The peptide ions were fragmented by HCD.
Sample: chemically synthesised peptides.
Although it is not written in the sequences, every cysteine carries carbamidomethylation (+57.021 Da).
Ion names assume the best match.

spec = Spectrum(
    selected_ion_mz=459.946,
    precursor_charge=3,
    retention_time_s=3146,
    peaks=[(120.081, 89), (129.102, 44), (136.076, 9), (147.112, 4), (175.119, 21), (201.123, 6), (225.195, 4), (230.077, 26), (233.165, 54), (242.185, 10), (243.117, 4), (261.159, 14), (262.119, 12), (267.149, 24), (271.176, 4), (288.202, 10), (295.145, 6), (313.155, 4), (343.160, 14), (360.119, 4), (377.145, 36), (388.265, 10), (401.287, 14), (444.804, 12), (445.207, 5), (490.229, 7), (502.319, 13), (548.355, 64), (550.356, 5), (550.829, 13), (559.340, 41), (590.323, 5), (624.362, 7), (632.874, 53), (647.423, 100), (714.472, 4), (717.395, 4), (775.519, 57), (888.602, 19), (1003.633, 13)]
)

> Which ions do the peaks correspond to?
  647.42 y5
  120.08 immonium F
  548.36 y4
  775.52 y6
  233.17 a2
  632.87 y10^2
  559.34 y9^2
  377.15 internal FND
  230.08 internal ND
  175.12 y1
  888.60 y7
  401.29 y3
  261.16 b2
  343.16 internal NDL
  550.83 y9-17^2
  1003.63 y8
  502.32 y8^2
  444.80 y7^2
  262.12 internal FN
  288.20 y2
  242.19 internal LK
  388.27 y6^2
  624.36 y10-17^2
  490.23 b4
  271.18 y2-17

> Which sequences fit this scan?
LFNDLKVFLLR
Confidence: 0.99
Alternatives: none

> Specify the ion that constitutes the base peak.
Peak at m/z 647.423, assigned y5: the last 5 residues (VFLLR), charge 1+.